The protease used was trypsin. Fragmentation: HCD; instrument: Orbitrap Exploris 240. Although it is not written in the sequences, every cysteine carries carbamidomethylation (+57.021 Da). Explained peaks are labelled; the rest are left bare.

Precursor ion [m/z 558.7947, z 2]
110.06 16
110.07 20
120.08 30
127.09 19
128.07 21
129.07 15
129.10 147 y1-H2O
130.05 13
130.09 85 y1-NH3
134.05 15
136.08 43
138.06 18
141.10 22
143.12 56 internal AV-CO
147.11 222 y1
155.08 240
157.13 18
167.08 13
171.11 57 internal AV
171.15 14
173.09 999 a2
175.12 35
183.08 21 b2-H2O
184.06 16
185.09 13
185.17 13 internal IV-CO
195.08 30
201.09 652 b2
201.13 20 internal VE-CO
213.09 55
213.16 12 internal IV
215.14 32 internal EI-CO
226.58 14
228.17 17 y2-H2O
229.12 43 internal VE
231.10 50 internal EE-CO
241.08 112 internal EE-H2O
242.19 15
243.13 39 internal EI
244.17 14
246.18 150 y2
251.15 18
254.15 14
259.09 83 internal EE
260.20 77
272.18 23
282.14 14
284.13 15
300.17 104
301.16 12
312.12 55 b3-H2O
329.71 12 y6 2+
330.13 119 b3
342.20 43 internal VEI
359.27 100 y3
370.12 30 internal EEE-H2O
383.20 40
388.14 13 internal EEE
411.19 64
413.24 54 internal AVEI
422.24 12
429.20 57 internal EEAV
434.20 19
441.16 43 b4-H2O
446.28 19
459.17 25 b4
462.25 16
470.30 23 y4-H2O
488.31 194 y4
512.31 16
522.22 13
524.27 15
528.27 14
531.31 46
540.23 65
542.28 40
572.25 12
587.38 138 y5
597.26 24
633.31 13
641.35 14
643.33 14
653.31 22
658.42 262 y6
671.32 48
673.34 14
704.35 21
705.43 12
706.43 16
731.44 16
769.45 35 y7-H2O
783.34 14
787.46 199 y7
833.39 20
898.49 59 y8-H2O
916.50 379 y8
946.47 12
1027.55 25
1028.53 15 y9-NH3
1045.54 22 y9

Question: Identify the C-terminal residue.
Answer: K = lysine.

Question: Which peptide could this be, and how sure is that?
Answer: AEEEAVEIVK
Certainty: 0.99

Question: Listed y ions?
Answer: y1, y2, y3, y4, y5, y6, y7, y8 and y9.

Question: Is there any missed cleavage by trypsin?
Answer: Missed cleavages: none.

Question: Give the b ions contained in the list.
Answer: b2, b3 and b4.